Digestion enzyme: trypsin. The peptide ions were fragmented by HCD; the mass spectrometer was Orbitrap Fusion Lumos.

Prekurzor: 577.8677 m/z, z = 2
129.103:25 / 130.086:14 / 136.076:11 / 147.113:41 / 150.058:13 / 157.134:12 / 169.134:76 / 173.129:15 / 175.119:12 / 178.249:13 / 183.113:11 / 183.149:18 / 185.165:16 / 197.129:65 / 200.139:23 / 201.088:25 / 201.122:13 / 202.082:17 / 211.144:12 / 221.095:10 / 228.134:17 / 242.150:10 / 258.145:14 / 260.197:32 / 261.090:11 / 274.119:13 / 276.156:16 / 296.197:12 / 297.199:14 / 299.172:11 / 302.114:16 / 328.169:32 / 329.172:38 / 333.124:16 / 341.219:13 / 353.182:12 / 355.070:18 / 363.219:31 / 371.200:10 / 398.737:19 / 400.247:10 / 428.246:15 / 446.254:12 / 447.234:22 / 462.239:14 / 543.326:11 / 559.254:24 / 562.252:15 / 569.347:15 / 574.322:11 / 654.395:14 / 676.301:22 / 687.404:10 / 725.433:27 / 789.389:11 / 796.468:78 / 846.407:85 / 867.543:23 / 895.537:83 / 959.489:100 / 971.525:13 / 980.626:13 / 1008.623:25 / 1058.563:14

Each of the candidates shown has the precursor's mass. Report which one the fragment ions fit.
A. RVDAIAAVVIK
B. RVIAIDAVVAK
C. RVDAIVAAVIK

Answer: C
Count the b and y ions that match: 7 for A, 2 for B and 10 for C.

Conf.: confident, 99%
Marked peaks:
m/z 129.103: y1-18
m/z 130.086: y1-17
m/z 147.113: y1
m/z 242.150: int VAA
m/z 260.197: y2
m/z 341.219: int VAAV
m/z 363.219: b7^2+
m/z 371.200: b3
m/z 398.737: b8^2+
m/z 654.395: b6
m/z 725.433: b7
m/z 796.468: b8
m/z 867.543: a9
m/z 895.537: b9
m/z 980.626: a10
m/z 1008.623: b10